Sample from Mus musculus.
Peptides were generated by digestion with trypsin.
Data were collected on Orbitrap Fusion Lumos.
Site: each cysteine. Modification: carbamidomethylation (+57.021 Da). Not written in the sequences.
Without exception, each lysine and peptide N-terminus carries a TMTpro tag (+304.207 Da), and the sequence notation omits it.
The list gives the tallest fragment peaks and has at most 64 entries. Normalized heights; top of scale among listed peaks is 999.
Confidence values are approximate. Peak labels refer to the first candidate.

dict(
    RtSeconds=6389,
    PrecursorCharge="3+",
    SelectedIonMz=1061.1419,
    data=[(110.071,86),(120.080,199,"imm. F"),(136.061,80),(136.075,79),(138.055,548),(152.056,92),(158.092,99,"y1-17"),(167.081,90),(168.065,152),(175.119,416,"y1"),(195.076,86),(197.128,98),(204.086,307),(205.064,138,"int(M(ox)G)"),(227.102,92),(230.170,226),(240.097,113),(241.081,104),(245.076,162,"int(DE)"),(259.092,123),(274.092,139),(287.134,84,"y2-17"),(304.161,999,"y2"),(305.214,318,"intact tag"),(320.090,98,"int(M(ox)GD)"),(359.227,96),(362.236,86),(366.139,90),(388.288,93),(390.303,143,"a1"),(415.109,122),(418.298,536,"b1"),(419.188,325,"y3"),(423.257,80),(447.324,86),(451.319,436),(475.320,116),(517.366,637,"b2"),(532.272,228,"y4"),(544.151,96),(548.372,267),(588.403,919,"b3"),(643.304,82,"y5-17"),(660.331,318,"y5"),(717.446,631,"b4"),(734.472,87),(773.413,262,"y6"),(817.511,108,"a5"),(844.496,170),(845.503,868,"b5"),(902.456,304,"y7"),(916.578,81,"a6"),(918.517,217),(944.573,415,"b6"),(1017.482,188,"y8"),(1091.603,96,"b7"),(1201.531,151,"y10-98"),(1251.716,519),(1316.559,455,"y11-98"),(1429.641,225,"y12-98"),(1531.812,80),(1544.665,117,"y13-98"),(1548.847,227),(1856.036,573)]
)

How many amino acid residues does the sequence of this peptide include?
Length: 24 residues.

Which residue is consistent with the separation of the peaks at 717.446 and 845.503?
Gap 128.057: glutamine (Q), residue mass 128.059.

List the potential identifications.
LVAEQVM(ox)GDEFDLDS(ph)DDELQIDER [confident]